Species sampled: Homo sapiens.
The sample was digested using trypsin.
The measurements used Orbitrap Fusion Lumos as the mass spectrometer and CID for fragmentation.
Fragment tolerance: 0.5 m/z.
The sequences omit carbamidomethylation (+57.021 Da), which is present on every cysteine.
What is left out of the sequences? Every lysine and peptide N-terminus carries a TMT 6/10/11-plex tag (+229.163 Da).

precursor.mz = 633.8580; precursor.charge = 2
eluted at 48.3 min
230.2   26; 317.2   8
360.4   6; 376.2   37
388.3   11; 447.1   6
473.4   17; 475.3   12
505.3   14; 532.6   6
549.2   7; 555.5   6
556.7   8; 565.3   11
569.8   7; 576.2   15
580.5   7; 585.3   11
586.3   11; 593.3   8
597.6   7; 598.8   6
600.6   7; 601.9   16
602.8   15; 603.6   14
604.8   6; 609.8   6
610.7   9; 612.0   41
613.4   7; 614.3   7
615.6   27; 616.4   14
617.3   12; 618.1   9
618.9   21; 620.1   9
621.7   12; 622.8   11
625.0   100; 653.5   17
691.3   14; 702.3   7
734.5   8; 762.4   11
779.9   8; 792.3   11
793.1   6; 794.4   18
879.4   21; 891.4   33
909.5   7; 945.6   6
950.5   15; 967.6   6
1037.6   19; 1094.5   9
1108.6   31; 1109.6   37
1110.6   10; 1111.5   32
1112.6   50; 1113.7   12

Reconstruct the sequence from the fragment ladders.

The uncharged mass of the precursor at m/z 633.8580 (2+) is 1265.701 Da.

The y ions, taken from the C-terminus, build up from water plus a proton (19.018):
y1 376.2: +357.2 = K(+229.16)
y2 505.3: +129.1 = E
y3 691.3: +186.0 = W
y5 879.4: +188.1 = possibly G + M, or S + T
y6 950.5: +71.1 = A
Last y ion to whole peptide (MH+): 316.2 = S with the terminal +229.16

b ions in order from the N-terminus, measured from a proton (1.007):
b1 317.2: +316.2 = S with the terminal +229.16
b2 388.3: +71.1 = A
b3 475.3: +87.0 = S
b4 576.2: +100.9 = T
b5 762.4: +186.2 = W
b6 891.4: +129.0 = E
Delta (MH+ - H2O - last b): 357.3 = K(+229.16)

The matched peptide is SASTWEK, calculated mass 1265.702 Da.

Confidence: 0.99
Fragment ions: precursor-H2O++ 625.0, y1 376.2, b6 891.4, y5 879.4, y6 950.5, b4 576.2, y2 505.3, y3 691.3, b3 475.3, b5 762.4, b2 388.3, b1 317.2